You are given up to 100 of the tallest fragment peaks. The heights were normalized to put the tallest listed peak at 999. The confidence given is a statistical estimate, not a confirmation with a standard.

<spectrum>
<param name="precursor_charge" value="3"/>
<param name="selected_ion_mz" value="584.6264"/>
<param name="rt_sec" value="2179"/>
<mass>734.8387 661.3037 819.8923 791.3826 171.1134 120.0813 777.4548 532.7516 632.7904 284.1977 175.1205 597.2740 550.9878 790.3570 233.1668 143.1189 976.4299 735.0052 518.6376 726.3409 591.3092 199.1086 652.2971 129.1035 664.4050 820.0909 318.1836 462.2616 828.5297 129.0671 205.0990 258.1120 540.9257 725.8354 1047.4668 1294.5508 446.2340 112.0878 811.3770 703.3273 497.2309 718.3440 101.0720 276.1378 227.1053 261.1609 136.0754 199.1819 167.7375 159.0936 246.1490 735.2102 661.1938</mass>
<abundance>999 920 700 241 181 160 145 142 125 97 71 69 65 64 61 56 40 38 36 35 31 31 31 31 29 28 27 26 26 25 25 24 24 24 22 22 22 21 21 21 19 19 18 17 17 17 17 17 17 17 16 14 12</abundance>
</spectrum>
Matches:
1) LGLFGAEAWSEEMRR (very strong, 99%)
Theoretical neutral mass: 1750.8461 Da
Precursor mass error: +6.4 ppm
Backbone bonds with an ion: 11 of 14
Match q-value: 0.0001
Source protein: Phenylacetate-coenzyme A ligase (SAMN02745219_02829, A0A1M6KAR2)
Residues: 206-220
Precursor neutral mass: 1750.857 Da
Order not shown by the fragments: W9-E11, M13-R14
Matched peaks:
m/z 175.1205: y(1)
m/z 462.2616: y(3)
m/z 591.3092: y(4)
m/z 497.2309: y(7)²⁺
m/z 532.7516: y(8)²⁺
m/z 597.2740: y(9)²⁺
m/z 632.7904: y(10)²⁺
m/z 661.3037: y(11)²⁺
m/z 734.8387: y(12)²⁺
m/z 791.3826: y(13)²⁺
m/z 819.8923: y(14)²⁺
m/z 171.1134: b(2)
m/z 284.1977: b(3)
m/z 703.3273: y(5)-NH3
m/z 790.3570: y(6)-NH3
m/z 976.4299: y(7)-NH3
m/z 1047.4668: y(8)-NH3
m/z 652.2971: y(11)-H2O²⁺
m/z 725.8354: y(12)-H2O²⁺
m/z 811.3770: y(14)-NH3²⁺
m/z 143.1189: a(2)
m/z 101.0720: int(GA-CO)
m/z 129.0671: int(GA)
m/z 205.0990: int(FG)
m/z 233.1668: int(LF-CO)
m/z 261.1609: int(LF)
m/z 276.1378: int(FGA)
m/z 318.1836: int(GLF)
m/z 112.0878: imm(R-NH3)
m/z 120.0813: imm(F)
m/z 159.0936: imm(W)
m/z 726.3409: y(12)-H2O²⁺+i

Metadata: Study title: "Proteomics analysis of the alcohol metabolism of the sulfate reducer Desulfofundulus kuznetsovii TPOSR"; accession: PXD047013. The sample is from Desulfofundulus sp. TPOSR. Cell pellets sonicated in Tris-HCl, reduced (DTT), denatured (urea), alkylated (acrylamide), protein aggregation capture on magnetic beads, trypsin digestion, C8 cleanup; nanoLC C18 50 min gradient, Orbitrap Exploris 480 MS/MS, label-free quantification. Sample conditions: strain: TPOSR (DSM 110707); genome: GCF_011393055.1; material: cells; treatment: lactate (20 mM) as electron donor; time: mid-exponential phase. Digestion was done with trypsin. Instrument: Orbitrap Exploris 480, HCD.